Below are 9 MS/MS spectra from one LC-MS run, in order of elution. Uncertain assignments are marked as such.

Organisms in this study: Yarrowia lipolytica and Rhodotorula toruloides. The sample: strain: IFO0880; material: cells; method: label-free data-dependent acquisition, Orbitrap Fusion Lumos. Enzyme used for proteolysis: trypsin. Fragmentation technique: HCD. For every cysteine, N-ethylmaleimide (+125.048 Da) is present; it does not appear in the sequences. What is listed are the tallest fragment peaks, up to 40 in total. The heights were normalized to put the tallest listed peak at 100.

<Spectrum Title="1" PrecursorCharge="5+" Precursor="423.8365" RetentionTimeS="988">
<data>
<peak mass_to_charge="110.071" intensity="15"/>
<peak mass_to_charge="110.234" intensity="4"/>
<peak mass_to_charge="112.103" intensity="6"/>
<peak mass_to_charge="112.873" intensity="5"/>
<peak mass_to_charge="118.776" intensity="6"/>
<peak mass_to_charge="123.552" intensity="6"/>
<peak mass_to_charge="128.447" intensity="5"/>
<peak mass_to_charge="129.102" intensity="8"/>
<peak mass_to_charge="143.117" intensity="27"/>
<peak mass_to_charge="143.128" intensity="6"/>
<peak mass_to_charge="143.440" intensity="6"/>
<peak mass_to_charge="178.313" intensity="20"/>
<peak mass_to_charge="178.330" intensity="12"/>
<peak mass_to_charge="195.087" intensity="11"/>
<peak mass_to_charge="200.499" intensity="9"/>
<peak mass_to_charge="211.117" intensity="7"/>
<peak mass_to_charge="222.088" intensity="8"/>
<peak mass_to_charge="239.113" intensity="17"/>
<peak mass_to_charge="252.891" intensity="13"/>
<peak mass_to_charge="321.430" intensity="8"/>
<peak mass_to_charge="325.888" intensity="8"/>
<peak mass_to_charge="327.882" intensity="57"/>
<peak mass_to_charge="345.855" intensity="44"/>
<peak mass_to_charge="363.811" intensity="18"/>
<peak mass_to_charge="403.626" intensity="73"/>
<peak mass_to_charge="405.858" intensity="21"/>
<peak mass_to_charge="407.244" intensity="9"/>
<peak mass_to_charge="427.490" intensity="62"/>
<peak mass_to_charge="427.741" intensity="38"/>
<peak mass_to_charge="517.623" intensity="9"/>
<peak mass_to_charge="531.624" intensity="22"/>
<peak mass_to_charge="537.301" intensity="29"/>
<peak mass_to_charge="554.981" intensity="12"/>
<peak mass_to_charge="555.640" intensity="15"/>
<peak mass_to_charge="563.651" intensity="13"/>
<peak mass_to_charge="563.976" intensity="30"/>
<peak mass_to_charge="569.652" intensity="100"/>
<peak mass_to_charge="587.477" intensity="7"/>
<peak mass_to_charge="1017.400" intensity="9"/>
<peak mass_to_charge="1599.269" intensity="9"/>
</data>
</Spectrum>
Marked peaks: -
ID: not identified

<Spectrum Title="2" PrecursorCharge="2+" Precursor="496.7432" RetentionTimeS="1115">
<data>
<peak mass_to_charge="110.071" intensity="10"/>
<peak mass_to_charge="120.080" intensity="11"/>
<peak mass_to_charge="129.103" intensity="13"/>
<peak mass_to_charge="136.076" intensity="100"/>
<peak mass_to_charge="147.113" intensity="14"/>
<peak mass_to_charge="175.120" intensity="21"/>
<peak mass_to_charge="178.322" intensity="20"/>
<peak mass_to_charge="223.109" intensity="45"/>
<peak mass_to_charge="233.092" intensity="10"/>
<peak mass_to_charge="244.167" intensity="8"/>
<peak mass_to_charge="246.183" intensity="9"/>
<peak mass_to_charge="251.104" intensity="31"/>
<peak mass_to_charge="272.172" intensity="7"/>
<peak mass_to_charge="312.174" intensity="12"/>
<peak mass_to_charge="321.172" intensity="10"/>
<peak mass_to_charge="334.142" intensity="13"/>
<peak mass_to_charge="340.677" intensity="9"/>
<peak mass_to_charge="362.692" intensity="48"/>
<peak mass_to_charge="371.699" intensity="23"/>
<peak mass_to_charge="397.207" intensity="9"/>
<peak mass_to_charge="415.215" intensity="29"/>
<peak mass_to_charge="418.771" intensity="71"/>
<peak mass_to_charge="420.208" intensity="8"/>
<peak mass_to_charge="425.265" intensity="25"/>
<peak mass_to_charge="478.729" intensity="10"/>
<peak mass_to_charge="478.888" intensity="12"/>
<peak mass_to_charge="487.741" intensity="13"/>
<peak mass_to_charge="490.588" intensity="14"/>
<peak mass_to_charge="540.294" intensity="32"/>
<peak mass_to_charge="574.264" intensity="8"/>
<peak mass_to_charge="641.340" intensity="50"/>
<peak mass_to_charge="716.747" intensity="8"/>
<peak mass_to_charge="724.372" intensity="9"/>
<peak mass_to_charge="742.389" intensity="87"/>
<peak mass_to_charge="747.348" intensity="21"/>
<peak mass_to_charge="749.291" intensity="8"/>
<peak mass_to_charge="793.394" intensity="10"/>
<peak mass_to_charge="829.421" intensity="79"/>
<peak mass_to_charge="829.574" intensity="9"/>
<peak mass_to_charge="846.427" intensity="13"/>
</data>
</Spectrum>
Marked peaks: 110.071: imm(H); 136.076: imm(Y); 175.120: y1; 223.109: a2; 233.092: b2-H2O; 251.104: b2; 321.172: y5(2+); 334.142: b3-H2O; 362.692: y6-H2O(2+); 371.699: y6(2+); 415.215: y7(2+); 425.265: y3; 487.741: precursor-H2O(2+); 540.294: y4; 641.340: y5; 724.372: y6-H2O; 742.389: y6; 829.421: y7
ID: YSTTDIHR
Match confidence: 99%
Close rivals: none found
Intensity explained: 68%
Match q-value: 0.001

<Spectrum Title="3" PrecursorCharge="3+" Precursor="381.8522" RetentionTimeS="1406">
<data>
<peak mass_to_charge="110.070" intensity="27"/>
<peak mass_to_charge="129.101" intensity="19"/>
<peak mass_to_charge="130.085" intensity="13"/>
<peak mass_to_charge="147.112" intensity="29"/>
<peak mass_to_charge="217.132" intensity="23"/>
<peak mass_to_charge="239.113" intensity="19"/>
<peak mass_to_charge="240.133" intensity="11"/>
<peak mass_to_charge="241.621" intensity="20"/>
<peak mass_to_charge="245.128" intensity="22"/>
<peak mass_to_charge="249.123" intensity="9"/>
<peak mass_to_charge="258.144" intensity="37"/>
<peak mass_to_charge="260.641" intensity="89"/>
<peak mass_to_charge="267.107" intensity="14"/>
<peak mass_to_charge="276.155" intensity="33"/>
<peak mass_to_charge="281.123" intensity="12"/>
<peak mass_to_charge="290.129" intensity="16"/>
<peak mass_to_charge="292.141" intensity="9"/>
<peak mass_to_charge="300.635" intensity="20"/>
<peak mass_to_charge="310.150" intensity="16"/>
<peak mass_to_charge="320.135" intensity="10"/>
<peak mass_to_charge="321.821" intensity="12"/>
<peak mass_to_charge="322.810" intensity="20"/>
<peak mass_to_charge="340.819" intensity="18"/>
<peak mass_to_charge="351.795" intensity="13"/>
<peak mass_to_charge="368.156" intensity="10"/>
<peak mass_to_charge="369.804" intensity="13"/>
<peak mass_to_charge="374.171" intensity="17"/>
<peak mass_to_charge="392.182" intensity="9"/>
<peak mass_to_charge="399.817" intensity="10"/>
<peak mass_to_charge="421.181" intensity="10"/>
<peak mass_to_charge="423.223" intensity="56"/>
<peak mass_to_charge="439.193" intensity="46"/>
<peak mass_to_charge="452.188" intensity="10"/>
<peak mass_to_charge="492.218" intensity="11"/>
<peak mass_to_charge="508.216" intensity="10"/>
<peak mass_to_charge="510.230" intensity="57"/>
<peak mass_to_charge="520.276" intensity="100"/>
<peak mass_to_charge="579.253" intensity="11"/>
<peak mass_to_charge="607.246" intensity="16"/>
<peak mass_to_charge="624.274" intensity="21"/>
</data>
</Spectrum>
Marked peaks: 110.070: imm(H); 129.101: y1-H2O; 130.085: y1-NH3; 147.112: y1; 217.132: PF-CO internal; 239.113: TH internal; 245.128: PF internal; 258.144: y2-H2O; 260.641: y4(2+); 267.107: HE internal; 276.155: y2; 292.141: b3-H2O; 310.150: b3; 368.156: THE internal; 374.171: PFE internal; 421.181: b4-H2O; 423.223: y3; 439.193: b4; 452.188: HEAN internal; 492.218: b5-H2O; 510.230: b5; 520.276: y4; 607.246: b6-NH3; 624.274: b6
ID: ATHEANPFEK
Match confidence: 99%
Close rivals: none found
Intensity explained: 77%
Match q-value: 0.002

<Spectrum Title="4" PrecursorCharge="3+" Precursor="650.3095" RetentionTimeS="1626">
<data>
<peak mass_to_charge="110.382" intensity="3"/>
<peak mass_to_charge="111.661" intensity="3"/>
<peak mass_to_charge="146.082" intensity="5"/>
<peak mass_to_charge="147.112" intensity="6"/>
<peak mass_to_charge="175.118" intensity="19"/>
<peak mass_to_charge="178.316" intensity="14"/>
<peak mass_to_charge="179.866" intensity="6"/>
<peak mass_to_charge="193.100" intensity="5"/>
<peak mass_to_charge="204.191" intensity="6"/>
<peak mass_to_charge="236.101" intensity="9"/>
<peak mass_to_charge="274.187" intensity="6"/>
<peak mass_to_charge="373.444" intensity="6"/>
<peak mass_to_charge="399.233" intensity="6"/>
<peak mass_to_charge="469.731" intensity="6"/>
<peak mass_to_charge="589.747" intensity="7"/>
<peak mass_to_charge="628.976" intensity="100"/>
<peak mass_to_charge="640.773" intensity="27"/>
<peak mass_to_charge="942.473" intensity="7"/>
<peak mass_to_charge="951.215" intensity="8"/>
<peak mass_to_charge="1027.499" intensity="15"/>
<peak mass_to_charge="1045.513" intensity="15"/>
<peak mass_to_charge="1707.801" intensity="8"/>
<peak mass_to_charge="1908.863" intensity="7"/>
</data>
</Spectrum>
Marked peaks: -
ID: unassigned

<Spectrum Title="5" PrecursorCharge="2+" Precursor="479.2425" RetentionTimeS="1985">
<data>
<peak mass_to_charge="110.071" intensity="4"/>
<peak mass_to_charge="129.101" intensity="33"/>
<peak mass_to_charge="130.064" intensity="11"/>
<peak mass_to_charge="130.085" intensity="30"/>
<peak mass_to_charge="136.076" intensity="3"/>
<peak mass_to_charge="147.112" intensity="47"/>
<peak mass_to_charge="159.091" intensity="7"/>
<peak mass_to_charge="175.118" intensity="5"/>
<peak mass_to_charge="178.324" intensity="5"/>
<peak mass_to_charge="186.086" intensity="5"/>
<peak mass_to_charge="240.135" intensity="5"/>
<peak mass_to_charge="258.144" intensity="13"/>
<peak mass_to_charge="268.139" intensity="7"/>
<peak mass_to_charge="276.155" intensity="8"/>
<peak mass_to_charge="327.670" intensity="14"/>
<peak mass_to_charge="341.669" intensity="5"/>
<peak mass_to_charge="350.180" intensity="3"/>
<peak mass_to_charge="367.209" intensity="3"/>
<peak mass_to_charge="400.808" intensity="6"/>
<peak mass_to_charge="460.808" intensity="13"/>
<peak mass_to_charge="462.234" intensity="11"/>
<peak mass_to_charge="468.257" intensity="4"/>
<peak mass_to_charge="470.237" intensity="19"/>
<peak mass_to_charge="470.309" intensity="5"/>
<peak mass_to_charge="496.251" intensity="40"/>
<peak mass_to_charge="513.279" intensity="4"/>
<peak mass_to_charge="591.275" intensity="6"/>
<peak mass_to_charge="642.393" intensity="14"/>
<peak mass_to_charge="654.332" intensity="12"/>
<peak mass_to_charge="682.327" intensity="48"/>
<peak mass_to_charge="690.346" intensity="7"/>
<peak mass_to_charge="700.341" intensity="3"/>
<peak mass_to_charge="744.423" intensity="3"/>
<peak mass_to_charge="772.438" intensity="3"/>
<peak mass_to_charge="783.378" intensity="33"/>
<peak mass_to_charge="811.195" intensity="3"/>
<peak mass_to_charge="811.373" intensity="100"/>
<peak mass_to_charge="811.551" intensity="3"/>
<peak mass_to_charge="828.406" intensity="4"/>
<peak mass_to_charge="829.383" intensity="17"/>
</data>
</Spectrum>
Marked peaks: 129.101: y1-H2O; 130.085: y1-NH3; 147.112: y1; 159.091: imm(W); 258.144: y2-H2O; 268.139: b2; 276.155: y2; 341.669: b5(2+); 350.180: b3-NH3; 367.209: b3; 462.234: y3; 468.257: a4; 470.237: precursor-H2O(2+); 496.251: b4; 591.275: y4; 654.332: a5; 682.327: b5; 690.346: y5; 783.378: a6; 811.373: b6
ID: (-17.03)-QRVEWEK
Match confidence: 90%
Close rivals: none found
Intensity explained: 77%
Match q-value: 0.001

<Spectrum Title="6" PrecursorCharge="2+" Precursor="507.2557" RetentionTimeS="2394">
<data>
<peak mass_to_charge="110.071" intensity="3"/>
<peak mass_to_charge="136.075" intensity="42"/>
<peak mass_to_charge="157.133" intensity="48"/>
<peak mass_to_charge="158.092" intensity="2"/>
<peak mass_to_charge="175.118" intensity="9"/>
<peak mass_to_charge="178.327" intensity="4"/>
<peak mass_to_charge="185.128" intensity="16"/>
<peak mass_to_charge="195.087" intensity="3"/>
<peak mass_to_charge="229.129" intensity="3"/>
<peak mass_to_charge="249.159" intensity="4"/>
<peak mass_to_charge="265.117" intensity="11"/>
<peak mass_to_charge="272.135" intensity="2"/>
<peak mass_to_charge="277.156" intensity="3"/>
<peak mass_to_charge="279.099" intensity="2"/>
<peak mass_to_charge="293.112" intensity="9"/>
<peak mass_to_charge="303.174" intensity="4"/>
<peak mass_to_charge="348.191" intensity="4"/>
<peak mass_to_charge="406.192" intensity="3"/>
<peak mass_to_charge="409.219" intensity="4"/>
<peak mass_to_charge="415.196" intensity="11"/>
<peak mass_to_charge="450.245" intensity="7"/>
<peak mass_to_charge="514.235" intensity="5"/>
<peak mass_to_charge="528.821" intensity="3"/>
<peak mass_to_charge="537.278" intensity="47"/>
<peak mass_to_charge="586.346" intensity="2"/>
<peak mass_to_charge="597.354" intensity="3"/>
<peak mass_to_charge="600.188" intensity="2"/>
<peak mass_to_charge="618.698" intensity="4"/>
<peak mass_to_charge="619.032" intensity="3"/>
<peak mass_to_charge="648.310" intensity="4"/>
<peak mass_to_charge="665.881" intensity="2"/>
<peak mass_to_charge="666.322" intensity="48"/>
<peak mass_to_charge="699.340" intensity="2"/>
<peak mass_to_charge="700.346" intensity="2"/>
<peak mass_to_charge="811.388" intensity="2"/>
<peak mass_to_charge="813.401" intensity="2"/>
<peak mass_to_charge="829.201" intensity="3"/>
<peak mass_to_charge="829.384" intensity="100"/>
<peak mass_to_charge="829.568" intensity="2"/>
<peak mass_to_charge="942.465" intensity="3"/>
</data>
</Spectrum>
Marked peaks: 136.075: imm(Y); 157.133: a2; 158.092: y1-NH3; 175.118: y1; 185.128: b2; 249.159: LY-CO internal; 265.117: YE-CO internal; 277.156: LY internal; 293.112: YE internal; 303.174: y2; 348.191: b3; 406.192: y6-H2O(2+); 415.196: y6(2+); 450.245: y3; 537.278: y4; 648.310: y5-H2O; 666.322: y5; 829.384: y6; 942.465: y7
ID: ALYESFQR
Match confidence: 99%
Close rivals: none found
Intensity explained: 87%
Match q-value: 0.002

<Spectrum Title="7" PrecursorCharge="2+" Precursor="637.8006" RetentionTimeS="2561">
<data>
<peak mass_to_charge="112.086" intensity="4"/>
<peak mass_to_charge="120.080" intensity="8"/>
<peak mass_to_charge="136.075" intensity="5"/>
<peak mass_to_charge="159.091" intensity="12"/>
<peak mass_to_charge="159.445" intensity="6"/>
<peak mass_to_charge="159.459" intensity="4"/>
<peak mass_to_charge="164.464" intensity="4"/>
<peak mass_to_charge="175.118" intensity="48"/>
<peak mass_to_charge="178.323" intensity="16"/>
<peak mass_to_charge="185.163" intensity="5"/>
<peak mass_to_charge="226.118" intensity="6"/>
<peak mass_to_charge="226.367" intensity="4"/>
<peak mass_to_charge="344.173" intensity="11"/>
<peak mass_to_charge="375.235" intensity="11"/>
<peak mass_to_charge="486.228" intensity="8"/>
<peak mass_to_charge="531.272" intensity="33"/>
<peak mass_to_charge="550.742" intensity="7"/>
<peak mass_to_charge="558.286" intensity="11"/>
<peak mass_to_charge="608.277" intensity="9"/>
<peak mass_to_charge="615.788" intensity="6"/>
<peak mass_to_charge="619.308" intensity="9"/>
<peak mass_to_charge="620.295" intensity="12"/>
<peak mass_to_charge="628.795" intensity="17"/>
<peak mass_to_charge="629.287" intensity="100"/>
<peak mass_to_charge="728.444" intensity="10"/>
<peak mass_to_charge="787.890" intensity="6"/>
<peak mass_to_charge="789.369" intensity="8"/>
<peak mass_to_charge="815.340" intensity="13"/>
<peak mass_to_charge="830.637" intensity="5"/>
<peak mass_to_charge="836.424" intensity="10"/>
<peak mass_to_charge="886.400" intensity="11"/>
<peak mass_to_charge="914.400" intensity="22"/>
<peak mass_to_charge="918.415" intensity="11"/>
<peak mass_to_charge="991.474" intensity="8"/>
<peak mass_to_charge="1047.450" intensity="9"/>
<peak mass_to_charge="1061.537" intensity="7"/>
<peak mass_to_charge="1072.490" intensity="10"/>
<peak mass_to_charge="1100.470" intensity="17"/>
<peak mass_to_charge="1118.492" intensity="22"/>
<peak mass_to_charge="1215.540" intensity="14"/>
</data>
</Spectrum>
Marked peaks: 112.086: imm(R-NH3); 159.091: imm(W); 175.118: y1; 344.173: y2-NH3; 486.228: b4; 550.742: b8(2+); 628.795: precursor-H2O(2+); 629.287: precursor-NH3(2+); 789.369: y5; 815.340: b6; 886.400: a7; 914.400: b7; 918.415: y6; 1047.450: y7; 1072.490: a8; 1100.470: b8; 1118.492: y8
ID: RAEETCVWR
Match confidence: 98%
Close rivals: none found
Intensity explained: 61%
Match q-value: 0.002

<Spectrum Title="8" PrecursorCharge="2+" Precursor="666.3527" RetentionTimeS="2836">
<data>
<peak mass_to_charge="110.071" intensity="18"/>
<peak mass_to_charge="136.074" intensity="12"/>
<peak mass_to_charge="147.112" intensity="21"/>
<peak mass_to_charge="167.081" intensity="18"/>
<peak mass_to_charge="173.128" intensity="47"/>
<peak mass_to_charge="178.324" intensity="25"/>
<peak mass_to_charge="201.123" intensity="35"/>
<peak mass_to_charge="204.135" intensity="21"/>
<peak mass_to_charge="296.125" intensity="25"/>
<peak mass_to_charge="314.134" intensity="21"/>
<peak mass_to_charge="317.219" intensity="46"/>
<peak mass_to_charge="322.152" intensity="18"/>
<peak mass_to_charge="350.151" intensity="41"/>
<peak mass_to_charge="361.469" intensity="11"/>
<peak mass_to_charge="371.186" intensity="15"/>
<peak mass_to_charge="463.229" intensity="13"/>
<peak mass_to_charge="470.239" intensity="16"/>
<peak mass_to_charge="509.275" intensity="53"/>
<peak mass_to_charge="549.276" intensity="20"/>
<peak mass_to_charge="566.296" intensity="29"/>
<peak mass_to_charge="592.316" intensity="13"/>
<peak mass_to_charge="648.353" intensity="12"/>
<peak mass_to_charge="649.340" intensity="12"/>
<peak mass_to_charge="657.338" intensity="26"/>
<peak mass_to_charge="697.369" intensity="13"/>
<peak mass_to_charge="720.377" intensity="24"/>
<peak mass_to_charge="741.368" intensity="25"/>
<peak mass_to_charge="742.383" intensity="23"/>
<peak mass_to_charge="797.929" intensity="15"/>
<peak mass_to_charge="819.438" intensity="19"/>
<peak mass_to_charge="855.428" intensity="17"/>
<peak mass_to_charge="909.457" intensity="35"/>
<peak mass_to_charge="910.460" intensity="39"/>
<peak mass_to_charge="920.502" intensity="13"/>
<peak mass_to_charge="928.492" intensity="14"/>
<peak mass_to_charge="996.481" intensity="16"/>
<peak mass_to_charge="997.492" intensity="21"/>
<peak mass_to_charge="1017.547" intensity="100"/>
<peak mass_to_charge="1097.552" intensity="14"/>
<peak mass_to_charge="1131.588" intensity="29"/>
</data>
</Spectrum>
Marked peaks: 147.112: y1; 173.128: a2; 201.123: b2; 509.275: y9(2+); 566.296: y10(2+); 592.316: y5; 657.338: precursor-H2O(2+); 720.377: y6; 819.438: y7; 920.502: y8; 1017.547: y9; 1131.588: y10
ID: SLNPTVQSNMLK
Match confidence: 98%
Close rivals: none found
Intensity explained: 42%
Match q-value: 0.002
Organism: Rhodotorula toruloides

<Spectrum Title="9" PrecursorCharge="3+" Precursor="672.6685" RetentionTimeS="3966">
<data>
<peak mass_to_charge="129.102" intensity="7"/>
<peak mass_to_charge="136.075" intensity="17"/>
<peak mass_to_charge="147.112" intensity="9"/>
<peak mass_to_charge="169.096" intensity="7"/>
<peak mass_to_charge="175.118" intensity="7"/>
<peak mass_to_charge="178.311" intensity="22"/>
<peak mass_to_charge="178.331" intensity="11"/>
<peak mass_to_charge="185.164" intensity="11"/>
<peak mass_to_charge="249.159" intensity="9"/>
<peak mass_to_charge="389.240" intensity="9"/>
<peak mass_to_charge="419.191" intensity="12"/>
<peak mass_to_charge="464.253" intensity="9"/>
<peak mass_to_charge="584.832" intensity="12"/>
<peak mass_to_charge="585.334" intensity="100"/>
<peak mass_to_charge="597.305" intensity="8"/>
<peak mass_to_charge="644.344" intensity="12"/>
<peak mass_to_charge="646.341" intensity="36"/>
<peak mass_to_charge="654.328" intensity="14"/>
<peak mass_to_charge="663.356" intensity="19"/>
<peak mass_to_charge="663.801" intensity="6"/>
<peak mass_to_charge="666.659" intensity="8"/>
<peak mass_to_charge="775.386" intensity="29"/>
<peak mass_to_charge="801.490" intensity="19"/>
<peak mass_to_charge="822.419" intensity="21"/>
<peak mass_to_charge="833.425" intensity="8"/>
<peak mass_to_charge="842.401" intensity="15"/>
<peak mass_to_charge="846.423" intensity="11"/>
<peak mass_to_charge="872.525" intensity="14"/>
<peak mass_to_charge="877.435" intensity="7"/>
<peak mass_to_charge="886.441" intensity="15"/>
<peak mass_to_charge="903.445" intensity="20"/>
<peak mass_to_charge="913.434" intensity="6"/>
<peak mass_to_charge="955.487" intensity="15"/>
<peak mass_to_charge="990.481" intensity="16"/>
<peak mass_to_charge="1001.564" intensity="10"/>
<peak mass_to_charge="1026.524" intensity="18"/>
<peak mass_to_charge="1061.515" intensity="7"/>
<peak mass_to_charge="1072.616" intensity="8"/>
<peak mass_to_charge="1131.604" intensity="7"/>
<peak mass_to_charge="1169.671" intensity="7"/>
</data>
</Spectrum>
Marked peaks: 129.102: y1-H2O; 136.075: imm(Y); 147.112: y1; 249.159: a2; 389.240: y3; 646.341: y6; 666.659: precursor-H2O(3+); 775.386: y7; 842.401: b7; 846.423: y8; 903.445: y9; 955.487: b8; 990.481: y10; 1026.524: b9; 1061.515: y11
ID: YLDLHEALASGAEGAELEK
Match confidence: 99%
Close rivals: none found
Intensity explained: 38%
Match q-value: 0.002